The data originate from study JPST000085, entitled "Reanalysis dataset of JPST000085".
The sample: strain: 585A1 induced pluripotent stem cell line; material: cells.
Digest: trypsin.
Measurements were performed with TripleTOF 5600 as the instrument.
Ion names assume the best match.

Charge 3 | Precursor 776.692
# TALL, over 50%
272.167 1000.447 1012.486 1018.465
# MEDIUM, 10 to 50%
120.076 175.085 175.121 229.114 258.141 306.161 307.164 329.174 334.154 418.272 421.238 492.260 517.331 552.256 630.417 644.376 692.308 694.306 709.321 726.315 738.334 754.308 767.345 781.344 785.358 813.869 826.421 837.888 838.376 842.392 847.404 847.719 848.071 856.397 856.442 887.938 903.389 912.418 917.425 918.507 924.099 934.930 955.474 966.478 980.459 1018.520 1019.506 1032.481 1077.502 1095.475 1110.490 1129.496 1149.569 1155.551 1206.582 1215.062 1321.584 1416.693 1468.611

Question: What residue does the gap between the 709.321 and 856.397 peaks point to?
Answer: Measured gap 147.076 versus residue mass 147.068: a match to phenylalanine (F).

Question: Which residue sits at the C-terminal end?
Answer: That is arginine (R).

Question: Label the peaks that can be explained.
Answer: 175.121 y1 | 709.321 y6 | 856.397 y7 | 955.474 y8 | 1012.486 y9 | 1206.582 y11 | 1321.584 y12 | 785.358 y14++ | 813.869 y15++ | 934.930 y17++ | 1000.447 y18++ | 258.141 b3 | 1077.502 b21++ | 229.114 y4-H2O++ | 692.308 y6-NH3 | 838.376 y7-H2O | 726.315 y13-NH3++ | 842.392 b9-H2O

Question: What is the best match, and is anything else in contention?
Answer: GTVAMLEGTFDGHGVFFSNGER 99%

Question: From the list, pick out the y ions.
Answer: y1, y6, y7, y8, y9, y11, y12, y14, y15, y17 and y18.

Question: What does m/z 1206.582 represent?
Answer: Peak m/z 1206.582 -> y11: the last 11 residues (GHGVFFSNGER), charge 1+.